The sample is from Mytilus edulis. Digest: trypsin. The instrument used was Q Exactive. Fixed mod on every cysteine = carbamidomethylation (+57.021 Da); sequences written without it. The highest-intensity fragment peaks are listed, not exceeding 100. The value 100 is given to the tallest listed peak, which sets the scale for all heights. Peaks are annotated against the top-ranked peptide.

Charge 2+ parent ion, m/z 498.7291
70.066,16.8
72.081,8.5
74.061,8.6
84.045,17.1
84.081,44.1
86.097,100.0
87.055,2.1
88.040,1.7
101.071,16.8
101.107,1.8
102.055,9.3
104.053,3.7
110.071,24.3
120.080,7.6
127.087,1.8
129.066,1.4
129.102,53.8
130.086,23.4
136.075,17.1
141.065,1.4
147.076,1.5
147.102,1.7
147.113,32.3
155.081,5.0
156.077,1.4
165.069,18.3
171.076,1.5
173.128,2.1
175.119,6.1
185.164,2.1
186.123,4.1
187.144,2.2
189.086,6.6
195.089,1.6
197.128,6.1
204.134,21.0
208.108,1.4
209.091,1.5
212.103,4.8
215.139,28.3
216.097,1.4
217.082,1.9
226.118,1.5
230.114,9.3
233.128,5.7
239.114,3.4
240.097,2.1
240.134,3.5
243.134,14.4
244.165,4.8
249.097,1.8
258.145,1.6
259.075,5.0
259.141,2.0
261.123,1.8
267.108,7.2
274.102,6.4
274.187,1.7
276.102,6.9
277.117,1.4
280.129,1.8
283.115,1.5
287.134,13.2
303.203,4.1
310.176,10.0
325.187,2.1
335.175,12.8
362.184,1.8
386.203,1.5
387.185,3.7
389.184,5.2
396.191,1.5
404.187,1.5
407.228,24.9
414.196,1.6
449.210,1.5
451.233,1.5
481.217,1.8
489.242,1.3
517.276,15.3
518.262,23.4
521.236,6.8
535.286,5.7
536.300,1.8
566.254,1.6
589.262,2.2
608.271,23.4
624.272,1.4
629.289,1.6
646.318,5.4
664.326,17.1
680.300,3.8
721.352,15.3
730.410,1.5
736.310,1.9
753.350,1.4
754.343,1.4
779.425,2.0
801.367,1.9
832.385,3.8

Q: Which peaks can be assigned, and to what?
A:
y1 +K 147.11
y2 +G 204.13
y3 +M 335.18
y5 +GE 521.24
y5^2+ 261.12
y6 +S 608.27
y7 +L 721.35
b2 +M[Oxidation]Q 276.10
b3 +L 389.18
y1-18 129.10
y1-17 130.09
y2-18 186.12
y8-17 832.39
b2-64 212.10
b2-17 259.08
b3-64 325.19
int LSG-18 240.13
int LSG 258.15
int SGE 274.10
int QLSG 386.20
int LSGE 387.19
E-18 immonium 84.05
K-17 immonium 84.08
L/I immonium 86.10
Q immonium 101.07
K immonium 101.11
E immonium 102.06
M immonium 104.05

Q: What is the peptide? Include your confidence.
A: {"M[Oxidation]QLSGEMGK": "99%"}

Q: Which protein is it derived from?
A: Mitochondrial 2-oxoglutarate/malate carrier protein (MEDL_28930, A0A8S3S3E6), residues 37 to 45.